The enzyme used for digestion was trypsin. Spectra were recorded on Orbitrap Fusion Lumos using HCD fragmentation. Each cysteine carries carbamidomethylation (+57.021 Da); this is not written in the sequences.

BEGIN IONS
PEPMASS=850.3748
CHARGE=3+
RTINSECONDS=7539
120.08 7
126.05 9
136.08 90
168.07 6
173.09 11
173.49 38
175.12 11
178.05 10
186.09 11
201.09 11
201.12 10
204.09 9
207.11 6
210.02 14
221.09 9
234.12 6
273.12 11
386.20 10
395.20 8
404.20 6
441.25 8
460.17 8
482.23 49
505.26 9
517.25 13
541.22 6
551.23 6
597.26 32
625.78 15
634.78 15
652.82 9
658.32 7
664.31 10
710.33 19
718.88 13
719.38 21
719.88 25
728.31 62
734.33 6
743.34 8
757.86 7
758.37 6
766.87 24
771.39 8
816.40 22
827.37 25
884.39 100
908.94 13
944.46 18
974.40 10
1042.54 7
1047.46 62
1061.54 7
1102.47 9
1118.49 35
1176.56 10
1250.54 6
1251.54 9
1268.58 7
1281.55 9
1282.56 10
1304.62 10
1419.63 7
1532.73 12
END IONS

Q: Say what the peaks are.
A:
m/z 120.08: immonium F
m/z 136.08: immonium Y
m/z 175.12: y1
m/z 186.09: internal GQ
m/z 201.12: b2
m/z 221.09: internal YG
m/z 273.12: internal SGQ
m/z 386.20: b4
m/z 395.20: y3
m/z 482.23: y4
m/z 517.25: b5
m/z 597.26: y5
m/z 664.31: b6
m/z 728.31: y6
m/z 827.37: y7
m/z 884.39: y8
m/z 1047.46: y9
m/z 1118.49: y10
m/z 1250.54: b13-H2O
m/z 1251.54: b13-NH3
m/z 1281.55: y11
m/z 1282.56: y11 isotope

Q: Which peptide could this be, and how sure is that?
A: LSGQMFSTGSGNTYAYGVMDSGYR [0.99]

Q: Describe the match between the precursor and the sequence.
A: Theory gives m/z 850.3739; the error is then +1.1 ppm.

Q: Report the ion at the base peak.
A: Identity of m/z 884.39: y8 - the last 8 residues (GVMDSGYR), charge 1+.